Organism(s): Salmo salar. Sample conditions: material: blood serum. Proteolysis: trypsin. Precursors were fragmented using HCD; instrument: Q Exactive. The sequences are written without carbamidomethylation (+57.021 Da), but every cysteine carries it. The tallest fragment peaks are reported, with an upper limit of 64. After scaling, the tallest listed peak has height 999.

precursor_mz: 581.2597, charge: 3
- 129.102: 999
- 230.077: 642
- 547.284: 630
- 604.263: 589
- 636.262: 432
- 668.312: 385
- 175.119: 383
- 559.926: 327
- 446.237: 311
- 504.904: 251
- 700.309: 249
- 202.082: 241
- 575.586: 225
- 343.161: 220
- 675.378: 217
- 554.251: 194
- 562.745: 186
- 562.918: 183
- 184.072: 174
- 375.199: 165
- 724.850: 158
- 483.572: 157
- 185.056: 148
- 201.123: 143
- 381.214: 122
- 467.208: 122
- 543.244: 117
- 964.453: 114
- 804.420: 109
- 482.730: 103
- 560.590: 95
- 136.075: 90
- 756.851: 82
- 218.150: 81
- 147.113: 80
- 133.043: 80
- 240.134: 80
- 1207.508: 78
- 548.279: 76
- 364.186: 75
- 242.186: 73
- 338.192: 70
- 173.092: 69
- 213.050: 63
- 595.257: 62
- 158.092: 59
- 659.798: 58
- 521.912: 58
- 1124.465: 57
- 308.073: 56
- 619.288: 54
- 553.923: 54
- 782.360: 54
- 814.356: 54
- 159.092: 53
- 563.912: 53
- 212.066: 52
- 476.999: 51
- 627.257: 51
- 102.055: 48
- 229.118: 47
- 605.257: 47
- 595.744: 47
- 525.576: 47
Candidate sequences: {"NDLKM[Oxidation]CCEKTAAER": "secure, 99%"}
Elemental formula: C67H116N22O26S3
Calculated mass: 1740.7593 Da
Precursor error: -1.2 ppm
Intensity explained: 68%
Bond coverage: 12 of 13
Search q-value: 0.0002
Order taken from the database: A12-E13
Fragment matches:
- 129.102: 999 = ?
- 230.077: 642 = b2
- 547.284: 630 = y5
- 604.263: 589 = y10-CH4SO^2
- 636.262: 432 = y10^2
- 668.312: 385 = y11-CH4SO^2
- 175.119: 383 = y1
- 559.926: 327 = precursor-CH4SO^3
- 446.237: 311 = y4
- 504.904: 251 = y12^3
- 700.309: 249 = y11^2
- 202.082: 241 = a2
- 575.586: 225 = precursor-NH3^3
- 343.161: 220 = b3
- 675.378: 217 = y6
- 554.251: 194 = ?
- 562.745: 186 = y9^2
- 562.918: 183 = ?
- 184.072: 174 = ?
- 375.199: 165 = y3
- 724.850: 158 = y12-CH4SO^2
- 483.572: 157 = ?
- 185.056: 148 = ?
- 201.123: 143 = int DL-CO
- 381.214: 122 = ?
- 467.208: 122 = y11^3
- 543.244: 117 = y13^3
- 964.453: 114 = y8
- 804.420: 109 = y7
- 482.730: 103 = y8^2
- 560.590: 95 = ?
- 136.075: 90 = ?
- 756.851: 82 = y12^2
- 218.150: 81 = ?
- 147.113: 80 = ?
- 133.043: 80 = Imm-C(cam)
- 240.134: 80 = ?
- 1207.508: 78 = ?
- 548.279: 76 = ?
- 364.186: 75 = ?
- 242.186: 73 = int LK
- 338.192: 70 = y6^2
- 173.092: 69 = int TA
- 213.050: 63 = b2-NH3
- 595.257: 62 = ?
- 158.092: 59 = y1-NH3
- 659.798: 58 = ?
- 521.912: 58 = ?
- 1124.465: 57 = ?
- 308.073: 56 = int M[Oxidation]C
- 619.288: 54 = ?
- 553.923: 54 = ?
- 782.360: 54 = ?
- 814.356: 54 = ?
- 159.092: 53 = ?
- 563.912: 53 = ?
- 212.066: 52 = b2-H2O
- 476.999: 51 = ?
- 627.257: 51 = y10-H2O^2
- 102.055: 48 = Imm-E
- 229.118: 47 = int DL
- 605.257: 47 = ?
- 595.744: 47 = ?
- 525.576: 47 = ?